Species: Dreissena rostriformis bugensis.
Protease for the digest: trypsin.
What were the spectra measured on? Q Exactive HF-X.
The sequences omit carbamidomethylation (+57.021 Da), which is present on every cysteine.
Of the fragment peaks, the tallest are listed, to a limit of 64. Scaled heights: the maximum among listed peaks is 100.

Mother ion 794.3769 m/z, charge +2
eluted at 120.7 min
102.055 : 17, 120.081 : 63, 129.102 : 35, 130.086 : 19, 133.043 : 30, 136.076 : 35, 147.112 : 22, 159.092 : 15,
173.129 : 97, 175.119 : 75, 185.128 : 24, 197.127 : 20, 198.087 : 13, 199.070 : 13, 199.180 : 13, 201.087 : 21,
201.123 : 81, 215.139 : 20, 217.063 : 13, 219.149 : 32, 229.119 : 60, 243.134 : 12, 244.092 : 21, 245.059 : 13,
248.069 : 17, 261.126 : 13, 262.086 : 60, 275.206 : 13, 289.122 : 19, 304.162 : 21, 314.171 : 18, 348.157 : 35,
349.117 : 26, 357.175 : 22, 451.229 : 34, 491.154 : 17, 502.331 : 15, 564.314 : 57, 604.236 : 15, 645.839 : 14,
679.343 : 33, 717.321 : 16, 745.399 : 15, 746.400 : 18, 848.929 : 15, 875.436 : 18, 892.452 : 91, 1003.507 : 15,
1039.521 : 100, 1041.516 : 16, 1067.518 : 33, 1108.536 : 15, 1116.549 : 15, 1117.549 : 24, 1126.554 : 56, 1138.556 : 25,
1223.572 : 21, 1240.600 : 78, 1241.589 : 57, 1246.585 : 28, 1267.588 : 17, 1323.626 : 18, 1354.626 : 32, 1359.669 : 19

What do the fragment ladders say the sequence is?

The 2+ precursor at m/z 794.3769 corresponds to a neutral mass of 1586.739 Da.

Reading the y ions from the C-terminus, with water plus a proton (19.018) as the start:
y1 175.119: +156.101 = R
y2 304.162: +129.043 = E
y3 451.229: +147.067 = F
y4 564.314: +113.085 = L/I
y5 679.343: +115.029 = D
y7 892.452: +213.109 = possibly G + R, or N + V (order not shown)
y8 1039.521: +147.069 = F
y9 1126.554: +87.033 = S
y10 1240.600: +114.046 = N
Remaining mass between the last y ion and MH+: 347.15 = an unresolved gap

The b ions, taken from the N-terminus, build up from a proton (1.007):
b2 201.123: +200.116 = possibly L/I + S, or T + V (order not shown)
b3 348.157: +147.034 = M(+15.99)

These steps get as far as [200.116]M[Oxidation]NSF[213.109]DLFER, leaving the gaps open. Leu and Ile weigh the same, so both are written L.

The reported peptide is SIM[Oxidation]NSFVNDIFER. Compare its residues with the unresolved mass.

200.116 = SI (calculated 200.116)
213.109 = VN (calculated 213.111)
Whole peptide: calculated 1586.740 Da, measured 1586.739.

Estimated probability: 99%
Peak annotations:
y1: 175.12
y2: 304.16
y3: 451.23
y4: 564.31
y5: 679.34
y7: 892.45
y8: 1039.52
y9: 1126.55
y10: 1240.60
b2: 201.12
b3: 348.16
y9-H2O: 1108.54
y10-NH3: 1223.57
y11-CH4SO: 1323.63
a2: 173.13
int DI: 229.12
int IM[Oxidation]: 261.13
int M[Oxidation]N: 262.09
int M[Oxidation]NS: 349.12
E immonium: 102.06
F immonium: 120.08